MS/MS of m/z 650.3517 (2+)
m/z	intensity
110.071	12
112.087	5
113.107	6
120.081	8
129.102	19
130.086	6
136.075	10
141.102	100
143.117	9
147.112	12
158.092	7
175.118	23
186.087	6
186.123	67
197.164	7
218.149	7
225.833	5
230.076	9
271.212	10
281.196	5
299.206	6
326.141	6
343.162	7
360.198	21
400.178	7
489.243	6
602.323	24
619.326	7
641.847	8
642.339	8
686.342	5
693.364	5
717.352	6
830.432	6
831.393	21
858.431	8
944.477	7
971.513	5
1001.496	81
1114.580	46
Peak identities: 1001.50 = y9+, 186.12 = b1+, 1114.58 = y10+, 602.32 = y5+, 175.12 = y1+, 831.39 = y7+, 360.20 = y3+, 271.21 = a2+, 230.08 = ND internal, 343.16 = IND internal, 944.48 = y8+, 400.18 = GIND internal, 158.09 = y1-NH3+, 489.24 = y4+, 717.35 = y6+, 186.09 = GQ internal, 299.21 = b2+, 281.20 = b2-H2O+, 112.09 = R-NH3 immonium
Peptide call: (cam)-KLGINDIEGQR
Conf.: 0.65
Runners-up: K(cam)LGINDIEGQR (0.25)
The site of the modification is ambiguous.
Taxon: Homo sapiens; Neutral mass: 1298.689 Da

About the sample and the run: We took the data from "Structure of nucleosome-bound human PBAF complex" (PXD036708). The sample under study is from Homo sapiens. The protein sample was treated with trypsin for digestion. Mass spectrometer Q Exactive, fragmentation HCD.